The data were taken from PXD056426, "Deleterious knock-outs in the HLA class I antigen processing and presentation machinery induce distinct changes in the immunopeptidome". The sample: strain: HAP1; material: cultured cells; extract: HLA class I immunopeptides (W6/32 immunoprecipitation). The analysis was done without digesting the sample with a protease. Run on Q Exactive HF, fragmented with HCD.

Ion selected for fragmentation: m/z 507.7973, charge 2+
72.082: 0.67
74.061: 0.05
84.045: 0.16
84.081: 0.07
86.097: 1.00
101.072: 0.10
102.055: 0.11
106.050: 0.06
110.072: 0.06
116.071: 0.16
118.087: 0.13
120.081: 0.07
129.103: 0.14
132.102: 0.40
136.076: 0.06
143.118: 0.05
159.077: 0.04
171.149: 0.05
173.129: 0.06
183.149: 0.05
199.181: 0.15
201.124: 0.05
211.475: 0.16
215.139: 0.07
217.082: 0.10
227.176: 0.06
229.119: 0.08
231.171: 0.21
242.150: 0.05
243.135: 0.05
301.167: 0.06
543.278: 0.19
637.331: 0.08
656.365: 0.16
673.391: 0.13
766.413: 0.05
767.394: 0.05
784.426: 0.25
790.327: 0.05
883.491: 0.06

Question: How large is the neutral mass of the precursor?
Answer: 1013.580 Da, found by subtracting 1.00728 from the m/z and multiplying the difference by 2.

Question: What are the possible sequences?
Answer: KEGLDLQVL
Estimated confidence: 0.99

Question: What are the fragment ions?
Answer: 72.082 is V immonium | 84.045 is E-H2O immonium | 84.081 is K-NH3 immonium | 86.097 is L/I immonium | 101.072 is Q immonium | 102.055 is E immonium | 132.102 is y1 | 201.124 is int. LD-CO | 229.119 is int. LD | 231.171 is y2 | 242.150 is int. LQ | 543.278 is b5 | 656.365 is b6 | 766.413 is b7-H2O | 767.394 is b7-NH3 | 784.426 is b7 | 883.491 is b8

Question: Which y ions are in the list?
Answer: y1 and y2.

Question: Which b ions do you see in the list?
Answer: b5, b6, b7 and b8.

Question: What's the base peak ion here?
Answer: m/z 86.097: L/I immonium, the immonium ion of leucine or isoleucine.